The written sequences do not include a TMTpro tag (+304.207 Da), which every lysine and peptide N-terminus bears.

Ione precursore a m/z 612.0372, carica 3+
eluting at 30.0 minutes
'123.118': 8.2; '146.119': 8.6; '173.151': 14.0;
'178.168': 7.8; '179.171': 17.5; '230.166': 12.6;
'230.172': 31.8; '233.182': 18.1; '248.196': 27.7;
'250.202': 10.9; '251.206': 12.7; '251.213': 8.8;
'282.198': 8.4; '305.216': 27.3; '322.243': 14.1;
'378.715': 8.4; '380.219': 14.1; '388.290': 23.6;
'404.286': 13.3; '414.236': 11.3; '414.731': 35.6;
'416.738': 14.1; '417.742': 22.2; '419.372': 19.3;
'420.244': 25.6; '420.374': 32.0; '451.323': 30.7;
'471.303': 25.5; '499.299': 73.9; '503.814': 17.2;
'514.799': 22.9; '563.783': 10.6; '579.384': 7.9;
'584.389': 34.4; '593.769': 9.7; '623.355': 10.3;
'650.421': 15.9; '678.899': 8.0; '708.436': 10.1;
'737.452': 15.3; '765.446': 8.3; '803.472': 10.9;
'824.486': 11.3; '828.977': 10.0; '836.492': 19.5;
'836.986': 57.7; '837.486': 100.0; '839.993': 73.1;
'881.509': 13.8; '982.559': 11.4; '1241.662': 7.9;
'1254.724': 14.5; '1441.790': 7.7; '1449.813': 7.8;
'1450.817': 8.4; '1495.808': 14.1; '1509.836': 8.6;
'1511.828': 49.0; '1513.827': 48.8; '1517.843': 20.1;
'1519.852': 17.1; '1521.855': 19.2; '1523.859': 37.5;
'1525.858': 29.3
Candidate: DKTGSSAQK, 90%
Modifications: only the fixed ones | Chemical formula: C60[13C]21H139N15[15N]6O25 | Theoretical neutral mass: 1833.0778 Da | Error: +6.5 ppm | Matched intensity: 12% | Backbone bonds with an ion: 8 of 8 | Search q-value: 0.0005 | Precursor neutral mass: 1833.090 Da
Matched peaks:
305.22,intact tag
420.24,b1
451.32,y1
579.38,y2
650.42,y3
737.45,y4
824.49,y5
881.51,y6
982.56,y7

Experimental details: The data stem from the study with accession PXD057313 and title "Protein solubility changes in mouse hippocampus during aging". Taxonomy: Mus musculus. Sample conditions: run type: fraction series; material: hippocampus; fraction: 6. Enzyme used for proteolysis: trypsin. Precursors were fragmented using HCD; instrument: Orbitrap Exploris 480.